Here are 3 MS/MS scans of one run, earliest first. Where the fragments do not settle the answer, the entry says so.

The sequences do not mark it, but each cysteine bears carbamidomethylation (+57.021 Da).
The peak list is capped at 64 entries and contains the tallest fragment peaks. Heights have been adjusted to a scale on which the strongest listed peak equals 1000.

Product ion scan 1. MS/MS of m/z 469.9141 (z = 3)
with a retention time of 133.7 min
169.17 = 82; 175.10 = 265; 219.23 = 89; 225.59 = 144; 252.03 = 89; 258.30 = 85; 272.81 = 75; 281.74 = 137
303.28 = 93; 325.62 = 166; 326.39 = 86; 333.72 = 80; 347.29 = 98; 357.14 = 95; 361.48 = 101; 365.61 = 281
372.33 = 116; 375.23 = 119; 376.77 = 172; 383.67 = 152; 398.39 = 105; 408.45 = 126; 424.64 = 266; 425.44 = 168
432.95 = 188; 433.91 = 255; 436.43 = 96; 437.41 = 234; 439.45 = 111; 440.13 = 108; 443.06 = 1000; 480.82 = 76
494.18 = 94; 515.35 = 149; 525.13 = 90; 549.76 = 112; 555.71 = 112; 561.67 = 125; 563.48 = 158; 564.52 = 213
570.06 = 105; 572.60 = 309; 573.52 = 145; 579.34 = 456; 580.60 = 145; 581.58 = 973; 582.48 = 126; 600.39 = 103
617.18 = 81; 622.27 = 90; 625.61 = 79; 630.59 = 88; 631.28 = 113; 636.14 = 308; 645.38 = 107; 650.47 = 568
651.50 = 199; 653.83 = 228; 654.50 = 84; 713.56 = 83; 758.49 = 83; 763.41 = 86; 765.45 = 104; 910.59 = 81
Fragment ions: y(1) +R at 175.10, y(2) +K at 303.28, y(4) +EF at 579.34, y(5) +A at 650.47, y(5)++ at 325.62, y(6) +I at 763.41, y(7) +F at 910.59, y(9)++ +NH at 581.58, b(5) at 645.38, b(6) +I at 758.49, y(9)-H2O++ at 572.60, y(5) 13C at 651.50
Rank 1: M[+15.9949]VNHFIAEFKR - 0.99
Modifications: oxidation on M1
Error: +5.4 ppm

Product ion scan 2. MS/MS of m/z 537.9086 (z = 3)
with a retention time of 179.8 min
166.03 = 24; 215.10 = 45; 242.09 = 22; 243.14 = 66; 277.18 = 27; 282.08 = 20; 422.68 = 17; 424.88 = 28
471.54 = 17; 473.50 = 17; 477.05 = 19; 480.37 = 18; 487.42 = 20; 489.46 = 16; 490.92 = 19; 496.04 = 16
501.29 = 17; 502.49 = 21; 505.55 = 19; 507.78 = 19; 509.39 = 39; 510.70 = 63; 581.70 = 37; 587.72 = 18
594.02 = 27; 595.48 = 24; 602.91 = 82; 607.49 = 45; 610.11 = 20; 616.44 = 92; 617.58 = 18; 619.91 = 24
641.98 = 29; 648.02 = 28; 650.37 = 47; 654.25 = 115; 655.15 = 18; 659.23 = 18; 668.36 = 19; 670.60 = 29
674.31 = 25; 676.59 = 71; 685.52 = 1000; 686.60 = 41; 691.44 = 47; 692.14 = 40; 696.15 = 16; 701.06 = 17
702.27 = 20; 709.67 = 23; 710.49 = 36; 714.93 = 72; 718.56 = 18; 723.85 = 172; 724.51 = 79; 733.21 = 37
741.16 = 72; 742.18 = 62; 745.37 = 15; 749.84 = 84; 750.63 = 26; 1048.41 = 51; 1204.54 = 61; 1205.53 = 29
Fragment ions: nothing assigned
Rank 1: no reliable match

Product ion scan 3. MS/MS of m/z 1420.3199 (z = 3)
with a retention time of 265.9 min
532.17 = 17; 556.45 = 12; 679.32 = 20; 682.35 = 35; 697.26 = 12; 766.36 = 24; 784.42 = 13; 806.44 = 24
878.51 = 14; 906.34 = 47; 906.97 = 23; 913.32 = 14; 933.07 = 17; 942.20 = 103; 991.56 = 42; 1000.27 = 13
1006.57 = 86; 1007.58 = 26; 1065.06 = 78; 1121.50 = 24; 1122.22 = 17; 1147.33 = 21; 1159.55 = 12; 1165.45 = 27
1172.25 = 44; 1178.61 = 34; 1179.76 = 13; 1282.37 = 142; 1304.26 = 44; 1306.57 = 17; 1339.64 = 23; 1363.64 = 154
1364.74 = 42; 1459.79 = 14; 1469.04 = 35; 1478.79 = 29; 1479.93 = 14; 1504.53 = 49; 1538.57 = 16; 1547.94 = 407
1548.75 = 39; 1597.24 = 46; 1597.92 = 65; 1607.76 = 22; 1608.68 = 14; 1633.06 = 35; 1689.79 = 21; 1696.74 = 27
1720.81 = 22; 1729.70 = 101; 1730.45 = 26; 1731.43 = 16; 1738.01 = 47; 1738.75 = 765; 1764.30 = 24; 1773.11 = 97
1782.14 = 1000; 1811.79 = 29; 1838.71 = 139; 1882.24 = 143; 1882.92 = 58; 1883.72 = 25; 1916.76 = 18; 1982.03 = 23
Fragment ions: nothing assigned
Rank 1: unknown

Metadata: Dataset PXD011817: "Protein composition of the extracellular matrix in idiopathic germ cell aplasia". The material is from Homo sapiens. The study asks which changes in the testicular extracellular matrix accompany idiopathic germ cell aplasia in infertile men. Decellularized ECM from testis tissue of 10 men with idiopathic non-obstructive azoospermia, split into positive sperm retrieval versus germ cell aplasia, was profiled by label-free proteomics in technical triplicate. Recorded for this sample: material: testis decellularized extracellular matrix; clinical group: idiopathic non-obstructive azoospermia; extract: urea/thiourea/CHAPS/Zwittergent solubilized ECM proteins, tryptic FASP digest. The proteins underwent trypsin digestion. Instrument used: LTQ Orbitrap. Fragment masses are of low resolution, good to about 0.5 m/z.